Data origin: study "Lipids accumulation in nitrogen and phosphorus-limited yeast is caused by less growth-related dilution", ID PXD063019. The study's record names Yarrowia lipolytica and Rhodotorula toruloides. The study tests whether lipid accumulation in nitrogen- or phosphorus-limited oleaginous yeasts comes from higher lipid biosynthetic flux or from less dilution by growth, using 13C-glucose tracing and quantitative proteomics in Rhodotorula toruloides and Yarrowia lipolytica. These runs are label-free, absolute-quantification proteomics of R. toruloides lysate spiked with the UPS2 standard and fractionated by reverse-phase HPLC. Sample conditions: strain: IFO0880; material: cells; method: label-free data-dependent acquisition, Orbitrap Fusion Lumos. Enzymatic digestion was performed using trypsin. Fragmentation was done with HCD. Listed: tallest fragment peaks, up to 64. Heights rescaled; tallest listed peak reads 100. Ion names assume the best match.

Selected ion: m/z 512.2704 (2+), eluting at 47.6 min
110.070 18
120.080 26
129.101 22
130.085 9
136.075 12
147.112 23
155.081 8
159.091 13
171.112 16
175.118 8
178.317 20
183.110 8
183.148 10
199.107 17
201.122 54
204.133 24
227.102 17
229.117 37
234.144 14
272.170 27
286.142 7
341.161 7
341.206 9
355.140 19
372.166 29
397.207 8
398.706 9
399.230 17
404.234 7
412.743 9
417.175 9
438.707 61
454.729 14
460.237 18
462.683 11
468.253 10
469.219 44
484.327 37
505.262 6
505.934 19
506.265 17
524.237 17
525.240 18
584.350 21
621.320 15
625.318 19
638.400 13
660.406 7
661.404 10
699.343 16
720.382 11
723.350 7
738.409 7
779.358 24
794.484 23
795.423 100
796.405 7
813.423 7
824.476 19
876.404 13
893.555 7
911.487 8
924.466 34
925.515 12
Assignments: 129.101: y1-H2O, 130.085: y1-NH3, 136.075: imm. Y, 147.112: y1, 201.122: a2, 229.117: b2, 286.142: b3, 397.207: y3, 399.230: b4, 625.318: y5, 720.382: y6-H2O, 738.409: y6, 795.423: y7
Possible sequences:
- DLGIVESYK (almost certain)
PTMs: none; Elemental formula: C46H74N10O16; Monoisotopic mass: 1022.5284 Da; Protein: CCT-beta (B0I71DRAFT_128407, A0A1D8NMX5); Protein positions: 483-491; Protein's organism: Yarrowia lipolytica; Precursor neutral mass: 1022.526 Da; Order not shown by the fragments: D1-L2, V5-E6, S7-Y8